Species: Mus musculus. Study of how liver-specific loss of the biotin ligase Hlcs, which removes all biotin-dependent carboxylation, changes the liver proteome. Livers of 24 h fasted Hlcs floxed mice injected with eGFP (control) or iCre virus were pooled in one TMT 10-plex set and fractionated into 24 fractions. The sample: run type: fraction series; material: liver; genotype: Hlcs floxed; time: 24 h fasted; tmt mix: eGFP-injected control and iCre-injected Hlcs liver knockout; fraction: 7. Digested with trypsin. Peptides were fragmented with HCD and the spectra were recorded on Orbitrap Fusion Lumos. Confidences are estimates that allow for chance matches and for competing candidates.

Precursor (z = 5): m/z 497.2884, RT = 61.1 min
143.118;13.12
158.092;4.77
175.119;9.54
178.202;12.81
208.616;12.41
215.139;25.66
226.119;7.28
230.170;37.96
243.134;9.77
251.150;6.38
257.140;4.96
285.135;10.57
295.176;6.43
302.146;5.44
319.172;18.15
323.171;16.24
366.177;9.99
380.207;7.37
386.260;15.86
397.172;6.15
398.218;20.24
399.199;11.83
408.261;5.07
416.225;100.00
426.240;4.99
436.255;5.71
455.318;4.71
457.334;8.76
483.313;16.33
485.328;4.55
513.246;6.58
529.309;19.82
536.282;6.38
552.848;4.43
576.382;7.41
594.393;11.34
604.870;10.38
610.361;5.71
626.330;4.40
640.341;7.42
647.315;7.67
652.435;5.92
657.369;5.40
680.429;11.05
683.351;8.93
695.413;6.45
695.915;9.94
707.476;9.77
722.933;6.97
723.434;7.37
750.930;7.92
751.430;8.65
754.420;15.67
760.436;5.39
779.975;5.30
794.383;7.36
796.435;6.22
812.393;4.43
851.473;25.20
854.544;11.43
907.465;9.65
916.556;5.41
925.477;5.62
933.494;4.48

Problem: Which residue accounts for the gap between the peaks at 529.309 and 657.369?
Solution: The spacing of 128.060 matches glutamine (Q), whose residue mass is 128.059.

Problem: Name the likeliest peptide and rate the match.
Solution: IEGLDIHFIHVK[+229.1629]PPQLPSGR
Conf.: near certain, 99%

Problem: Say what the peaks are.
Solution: 175.12 [y1], 319.17 [y3], 416.23 [y4], 208.62 [y4(2+)], 529.31 [y5], 657.37 [y6], 754.42 [y7], 851.47 [y8], 426.24 [y8(2+)], 604.87 [y9(2+)], 722.93 [y11(2+)], 243.13 [b2], 925.48 [b8], 158.09 [y1-NH3], 302.15 [y3-NH3], 398.22 [y4-H2O], 399.20 [y4-NH3], 640.34 [y6-NH3], 907.47 [b8-H2O], 215.14 [a2], 226.12 [internal PQ], 251.15 [internal IH], 257.14 [internal HF-CO], 285.14 [internal HF], 323.17 [internal PPQ], 366.18 [internal DIH], 436.26 [internal PPQL], 455.32 [internal K[+229.1629]P], 457.33 [internal VK[+229.1629]], 513.25 [internal DIHF], 594.39 [internal HVK[+229.1629]], 680.43 [internal K[+229.1629]PPQ], 707.48 [internal IHVK[+229.1629]], 230.17 [tag ion], 723.43 [y11(2+) iso1]